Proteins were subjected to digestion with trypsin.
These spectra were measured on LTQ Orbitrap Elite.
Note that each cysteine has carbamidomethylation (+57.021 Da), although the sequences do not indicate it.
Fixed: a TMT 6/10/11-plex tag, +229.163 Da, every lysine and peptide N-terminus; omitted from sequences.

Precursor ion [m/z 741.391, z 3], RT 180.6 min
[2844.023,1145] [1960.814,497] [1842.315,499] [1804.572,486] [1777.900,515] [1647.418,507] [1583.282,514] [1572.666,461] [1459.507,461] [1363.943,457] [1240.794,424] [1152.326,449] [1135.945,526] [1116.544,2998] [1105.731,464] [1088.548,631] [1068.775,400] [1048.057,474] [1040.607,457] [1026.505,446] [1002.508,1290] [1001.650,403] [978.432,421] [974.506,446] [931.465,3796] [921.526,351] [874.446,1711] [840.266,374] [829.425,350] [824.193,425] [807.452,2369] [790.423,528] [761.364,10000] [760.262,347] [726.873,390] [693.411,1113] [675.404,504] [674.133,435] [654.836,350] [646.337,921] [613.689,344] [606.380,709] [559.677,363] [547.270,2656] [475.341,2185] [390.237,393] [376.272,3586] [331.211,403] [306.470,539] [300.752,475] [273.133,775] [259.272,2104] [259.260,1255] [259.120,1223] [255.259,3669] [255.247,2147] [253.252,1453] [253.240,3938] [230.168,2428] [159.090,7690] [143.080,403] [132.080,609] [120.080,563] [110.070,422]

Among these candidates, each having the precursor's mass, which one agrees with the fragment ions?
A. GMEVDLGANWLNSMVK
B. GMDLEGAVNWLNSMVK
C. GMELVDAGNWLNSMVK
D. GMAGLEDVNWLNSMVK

Candidate A, GMEVDLGANWLNSMVK. The number of matched b and y ions is 12 for A, 8 for B, 9 for C and 7 for D.

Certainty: almost certain, 99%
What each peak is: 376.27 [y1], 475.34 [y2], 606.38 [y3], 693.41 [y4], 807.45 [y5], 547.27 [b3], 646.34 [b4], 761.36 [b5], 874.45 [b6], 931.47 [b7], 1002.51 [b8], 1116.54 [b9], 675.40 [y4-H2O], 790.42 [y5-NH3], 390.24 [a2], 974.51 [a8], 1088.55 [a9], 159.09 [W immonium], 230.17 [cleaved tag]